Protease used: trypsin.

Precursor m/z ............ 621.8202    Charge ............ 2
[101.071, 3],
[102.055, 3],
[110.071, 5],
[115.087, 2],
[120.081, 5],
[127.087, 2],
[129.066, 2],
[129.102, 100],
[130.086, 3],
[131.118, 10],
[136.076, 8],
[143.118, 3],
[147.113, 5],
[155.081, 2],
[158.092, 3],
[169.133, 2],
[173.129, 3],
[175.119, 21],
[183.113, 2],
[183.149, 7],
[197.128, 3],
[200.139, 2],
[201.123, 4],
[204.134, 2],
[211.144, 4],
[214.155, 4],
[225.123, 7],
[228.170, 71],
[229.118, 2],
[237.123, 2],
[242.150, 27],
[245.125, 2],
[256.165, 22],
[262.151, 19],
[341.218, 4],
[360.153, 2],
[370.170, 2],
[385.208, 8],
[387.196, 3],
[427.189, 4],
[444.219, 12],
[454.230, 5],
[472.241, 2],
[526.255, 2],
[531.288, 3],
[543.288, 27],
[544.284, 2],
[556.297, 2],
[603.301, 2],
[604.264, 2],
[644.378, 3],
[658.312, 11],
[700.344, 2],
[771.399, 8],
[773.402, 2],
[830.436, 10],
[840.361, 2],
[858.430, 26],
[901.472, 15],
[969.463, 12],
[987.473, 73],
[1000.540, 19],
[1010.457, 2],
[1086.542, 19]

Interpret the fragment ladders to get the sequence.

For the precursor at m/z 621.8202 in charge state 2+, the neutral mass is 1241.626 Da.

We read the y series from the C-terminus, starting from water plus a proton (19.018):
y1 175.119: +156.101 = R
y3 387.196: +212.077 = tentatively D + P, order unknown
y4 444.219: +57.023 = G
y5 543.288: +99.069 = V
y6 658.312: +115.024 = D
y7 771.399: +113.087 = L/I
y8 858.430: +87.031 = S
y9 987.473: +129.043 = E
y10 1086.542: +99.069 = V
From the end of the y ladder to the whole peptide (MH+): 156.09 = V with the terminal +57.02

The b series is read from the N-terminus and starts from a proton (1.007):
b2 256.165: +255.158 = tentatively R + V, order unknown
b3 385.208: +129.043 = E
b4 472.241: +87.033 = S
b6 700.344: +228.103 = tentatively D + L/I, or E + V, or M + P, or N + N, order unknown

Result: [+57.0215]-VVESLDVG(212.077 Da)R, incomplete where a mass is shown. Leu and Ile weigh the same, so both are written L.

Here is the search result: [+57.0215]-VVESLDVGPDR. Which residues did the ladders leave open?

PD accounts for the 212.077 gap (calc. 212.080).
Calculated mass 1241.625 Da; observed 1241.626 Da.

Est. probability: 0.85
Annotated peaks: 102.055 = E immonium, 127.087 = int(GP-CO), 129.102 = a1, 155.081 = int(GP), 158.092 = y1-NH3, 173.129 = int(SL-CO), 175.119 = y1, 183.113 = int(SL-H2O), 201.123 = int(SL), 228.170 = a2, 229.118 = int(VE), 256.165 = b2, 370.170 = y3-NH3, 385.208 = b3, 387.196 = y3, 427.189 = y4-NH3, 444.219 = y4, 454.230 = b4-H2O, 472.241 = b4, 543.288 = y5, 658.312 = y6, 700.344 = b6, 771.399 = y7, 858.430 = y8, 969.463 = y9-H2O, 987.473 = y9, 1086.542 = y10